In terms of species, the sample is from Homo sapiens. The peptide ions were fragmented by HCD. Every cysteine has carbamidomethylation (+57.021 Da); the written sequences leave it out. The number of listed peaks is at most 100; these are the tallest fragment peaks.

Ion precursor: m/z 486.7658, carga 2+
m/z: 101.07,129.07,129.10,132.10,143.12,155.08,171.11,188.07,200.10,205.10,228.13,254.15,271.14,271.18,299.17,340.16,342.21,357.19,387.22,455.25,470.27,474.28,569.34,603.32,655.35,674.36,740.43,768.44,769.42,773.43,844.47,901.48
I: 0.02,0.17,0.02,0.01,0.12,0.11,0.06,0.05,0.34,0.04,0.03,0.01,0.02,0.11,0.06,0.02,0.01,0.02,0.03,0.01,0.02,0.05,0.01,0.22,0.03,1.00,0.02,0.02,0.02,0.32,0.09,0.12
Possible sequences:
* AGAVAERLW (prob. 0.99)
Mods: none | Chemical formula: C44H69N13O12 | Monoisotopic mass: 971.5189 Da | Mass error: -1.9 ppm | Explained intensity: 90% | Source protein: Beta-hexosaminidase subunit alpha (HEXA, P06865) | Protein positions: 477-485 | Taxon: Homo sapiens
Ions assigned: 101.07 [a2], 129.07 [b2], 143.12 [internal AV-CO], 171.11 [internal AV], 200.10 [b3], 205.10 [y1], 228.13 [internal GAV], 271.18 [a4], 299.17 [b4], 357.19 [internal AER], 387.22 [y6++], 470.27 [internal AERL], 474.28 [y3], 603.32 [y4], 655.35 [b7], 674.36 [y5], 768.44 [b8], 773.43 [y6], 844.47 [y7], 901.48 [y8]